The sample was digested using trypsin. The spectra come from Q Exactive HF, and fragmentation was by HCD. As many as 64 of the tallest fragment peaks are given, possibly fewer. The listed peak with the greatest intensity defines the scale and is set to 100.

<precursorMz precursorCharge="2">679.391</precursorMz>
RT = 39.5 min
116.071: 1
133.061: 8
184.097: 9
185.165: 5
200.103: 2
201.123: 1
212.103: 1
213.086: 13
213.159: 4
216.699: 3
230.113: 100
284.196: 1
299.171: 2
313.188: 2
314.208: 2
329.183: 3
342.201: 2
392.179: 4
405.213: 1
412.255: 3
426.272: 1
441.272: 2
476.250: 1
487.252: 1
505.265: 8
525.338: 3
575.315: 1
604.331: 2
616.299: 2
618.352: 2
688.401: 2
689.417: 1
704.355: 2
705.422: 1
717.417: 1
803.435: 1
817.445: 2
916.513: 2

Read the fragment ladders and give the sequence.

Converting the precursor at m/z 679.391 (2+) to neutral mass gives 1356.767 Da.

y series (read from the C-terminus; start 19.018, water plus a proton):
y1 133.061: +114.043 = N
y2 230.113: +97.052 = P
y3 329.183: +99.070 = V
Gap from the last y ion to MH+: 1028.59 = a gap that this step does not resolve

With a proton (1.007) as the starting point, the b ladder from the N-terminus reads:
b2 213.159: +212.152 = perhaps L/I + V (order unknown)
b3 284.196: +71.037 = A
b4 412.255: +128.059 = Q
b5 525.338: +113.083 = L/I
b6 688.401: +163.063 = Y
b? 916.513: +228.112 = perhaps D + L/I, or E + V, or M + P (order unknown)

Joining the ladders at b 916.513 and y 329.183: 113.09 = L/I

The steps fix (212.152 Da)AQLY(228.112 Da)LVPN, where a mass stands for residues that they leave open. Read L as L or I.

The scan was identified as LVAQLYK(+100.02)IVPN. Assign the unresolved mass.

Gap 212.152 -> LV (212.152)
Gap 228.112 -> K(+100.02) (228.111)
The peptide's calculated mass is 1356.765 Da.

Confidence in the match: strong, 90%
Fragment assignments: 133.061 [y1]; 230.113 [y2]; 329.183 [y3]; 213.159 [b2]; 284.196 [b3]; 412.255 [b4]; 525.338 [b5]; 688.401 [b6]; 916.513 [b7]; 212.103 [y2-18]; 213.086 [y2-17]; 185.165 [a2]; 200.103 [internal AQ]; 299.171 [internal VAQ]; 313.188 [internal AQL]; 314.208 [internal K(+100.02)I-28]; 342.201 [internal K(+100.02)I]; 392.179 [internal YK(+100.02)]; 405.213 [internal QLY]; 441.272 [internal K(+100.02)IV]; 476.250 [internal AQLY]; 505.265 [internal LYK(+100.02)]; 604.331 [internal YK(+100.02)IV]; 618.352 [internal LYK(+100.02)I]